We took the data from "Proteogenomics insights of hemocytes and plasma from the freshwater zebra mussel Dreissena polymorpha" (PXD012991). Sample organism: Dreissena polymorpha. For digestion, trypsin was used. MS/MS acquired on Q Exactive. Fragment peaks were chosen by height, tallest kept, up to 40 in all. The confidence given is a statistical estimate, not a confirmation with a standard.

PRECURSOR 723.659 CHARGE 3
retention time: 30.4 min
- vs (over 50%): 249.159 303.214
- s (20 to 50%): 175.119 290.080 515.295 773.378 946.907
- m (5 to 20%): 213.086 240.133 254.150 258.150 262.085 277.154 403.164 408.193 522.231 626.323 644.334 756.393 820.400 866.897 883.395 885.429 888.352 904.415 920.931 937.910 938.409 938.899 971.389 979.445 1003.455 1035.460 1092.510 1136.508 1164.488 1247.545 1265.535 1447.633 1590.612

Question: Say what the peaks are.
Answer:
- 175.12: y1
- 303.21: y2
- 515.30: y4
- 258.15: y4++
- 644.33: y5
- 773.38: y6
- 904.42: y7
- 1447.63: y12
- 866.90: y14++
- 946.91: y15++
- 1003.46: y16++
- 277.15: b2
- 1035.46: b8
- 1164.49: b9
- 1265.54: b10
- 626.32: y5-H2O
- 937.91: y15-H2O++
- 1247.55: b10-H2O
- 249.16: a2
- 1136.51: a9
- 213.09: internal-PD
- 262.09: internal-C[Carbamidomethyl]E-CO
- 290.08: internal-C[Carbamidomethyl]E
- 403.16: internal-LC[Carbamidomethyl]E
- 938.41: y15-H2O++ isotope

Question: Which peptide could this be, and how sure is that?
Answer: YLC[Carbamidomethyl]ERPSEETMEEPDKR (0.99)

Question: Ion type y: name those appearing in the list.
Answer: y1, y2, y4, y5, y6, y7, y12, y14, y15 and y16.

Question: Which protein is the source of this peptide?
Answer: SRCR domain-containing protein (DPMN_026700, A0A9D4LT44), residues 338 to 354.